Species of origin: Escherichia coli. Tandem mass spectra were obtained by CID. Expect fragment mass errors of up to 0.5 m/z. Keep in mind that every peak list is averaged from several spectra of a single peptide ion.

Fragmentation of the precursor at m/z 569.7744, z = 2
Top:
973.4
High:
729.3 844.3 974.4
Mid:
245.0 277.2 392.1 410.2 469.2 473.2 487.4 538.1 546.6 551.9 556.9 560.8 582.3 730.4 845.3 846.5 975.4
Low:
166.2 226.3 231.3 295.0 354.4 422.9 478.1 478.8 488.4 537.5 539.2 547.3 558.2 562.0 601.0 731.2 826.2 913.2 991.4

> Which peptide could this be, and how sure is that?
KPQDLFDEF 0.99

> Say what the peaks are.
y2 (295.0) | y3 (410.2) | b4 (469.2) | b5 (582.3) | b6 (729.3) | b7 (844.3) | b8 (973.4) | b8(2+) (487.4) | y2-H2O (277.2) | y3-H2O (392.1) | precursor-H2O(2+) (560.8) | b6+i (730.4) | b7+i (845.3) | b8+i (974.4)

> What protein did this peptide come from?
2-oxoglutarate dehydrogenase E1 component (sucA, P0AFG3), residues 274 to 282.